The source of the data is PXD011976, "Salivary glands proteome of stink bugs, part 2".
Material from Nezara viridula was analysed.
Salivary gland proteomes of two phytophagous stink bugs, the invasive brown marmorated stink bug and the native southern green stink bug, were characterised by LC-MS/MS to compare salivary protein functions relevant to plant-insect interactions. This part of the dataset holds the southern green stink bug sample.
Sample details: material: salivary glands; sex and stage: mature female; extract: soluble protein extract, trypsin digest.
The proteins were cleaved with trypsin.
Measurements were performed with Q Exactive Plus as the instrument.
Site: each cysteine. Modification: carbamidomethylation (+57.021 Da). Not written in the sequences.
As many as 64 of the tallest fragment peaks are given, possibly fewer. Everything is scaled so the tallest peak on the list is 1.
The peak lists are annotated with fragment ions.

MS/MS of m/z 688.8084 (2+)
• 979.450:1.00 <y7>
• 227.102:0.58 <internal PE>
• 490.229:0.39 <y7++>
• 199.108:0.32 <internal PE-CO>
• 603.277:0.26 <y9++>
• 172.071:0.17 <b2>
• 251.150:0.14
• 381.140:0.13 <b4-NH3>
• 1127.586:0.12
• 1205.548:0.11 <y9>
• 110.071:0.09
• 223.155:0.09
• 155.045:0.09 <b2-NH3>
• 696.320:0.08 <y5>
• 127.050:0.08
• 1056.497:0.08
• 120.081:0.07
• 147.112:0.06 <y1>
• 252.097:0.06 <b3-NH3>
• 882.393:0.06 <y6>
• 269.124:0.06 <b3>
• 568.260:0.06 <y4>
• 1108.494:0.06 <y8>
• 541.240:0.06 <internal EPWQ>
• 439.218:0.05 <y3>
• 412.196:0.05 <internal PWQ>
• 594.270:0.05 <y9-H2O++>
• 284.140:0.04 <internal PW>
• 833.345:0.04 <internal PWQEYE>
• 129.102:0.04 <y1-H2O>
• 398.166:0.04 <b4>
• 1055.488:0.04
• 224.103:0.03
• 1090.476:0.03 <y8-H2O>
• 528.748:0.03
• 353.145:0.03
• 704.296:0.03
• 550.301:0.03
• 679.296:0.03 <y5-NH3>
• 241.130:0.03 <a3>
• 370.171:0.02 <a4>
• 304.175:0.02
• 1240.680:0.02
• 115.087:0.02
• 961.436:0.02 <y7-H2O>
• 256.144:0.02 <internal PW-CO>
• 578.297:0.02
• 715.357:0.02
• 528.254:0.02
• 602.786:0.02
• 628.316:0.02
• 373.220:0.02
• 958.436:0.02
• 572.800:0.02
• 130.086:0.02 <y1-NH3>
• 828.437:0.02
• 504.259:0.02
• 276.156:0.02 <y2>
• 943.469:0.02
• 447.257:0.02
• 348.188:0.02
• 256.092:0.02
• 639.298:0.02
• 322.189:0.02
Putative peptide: GNPEPWQEYEK
Confidence: near certain
Close rivals: none
Mods: none
Calculated mass: 1375.6044 Da
Matched intensity: 77%
Organism: Nezara viridula
Measured neutral mass: 1375.602 Da